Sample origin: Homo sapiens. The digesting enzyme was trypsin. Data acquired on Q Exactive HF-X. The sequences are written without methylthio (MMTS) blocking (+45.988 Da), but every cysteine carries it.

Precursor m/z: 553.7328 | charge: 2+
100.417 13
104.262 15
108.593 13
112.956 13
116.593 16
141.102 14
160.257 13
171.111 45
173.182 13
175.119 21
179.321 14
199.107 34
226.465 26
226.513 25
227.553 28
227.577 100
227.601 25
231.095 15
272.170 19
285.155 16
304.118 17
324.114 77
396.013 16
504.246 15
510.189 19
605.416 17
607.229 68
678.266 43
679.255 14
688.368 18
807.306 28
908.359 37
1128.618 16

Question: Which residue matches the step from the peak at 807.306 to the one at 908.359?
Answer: The match is threonine (T): gap 101.053, residue mass 101.048.

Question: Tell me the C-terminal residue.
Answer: R, arginine.

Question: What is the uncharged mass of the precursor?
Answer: Neutral mass = 2 × (m/z − 1.00728) = 1105.451 Da.

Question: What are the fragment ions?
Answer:
| m/z | ion |
|---|---|
| 175.12 | y1 |
| 324.11 | y2 |
| 607.23 | y5 |
| 304.12 | y5^2 |
| 678.27 | y6 |
| 807.31 | y7 |
| 908.36 | y8 |
| 199.11 | b2 |
| 171.11 | a2 |
| 231.10 | int TE |

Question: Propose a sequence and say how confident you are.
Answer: TPTEAPADCR
Estimated confidence: confident

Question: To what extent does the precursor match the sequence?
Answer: Using the theoretical m/z of 553.7339, one obtains an error of -2.0 ppm.

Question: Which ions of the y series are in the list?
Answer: y1, y2, y5, y6, y7 and y8.

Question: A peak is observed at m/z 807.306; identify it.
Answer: m/z 807.306 = y7; the last 7 residues (EAPADCR), charge 1+.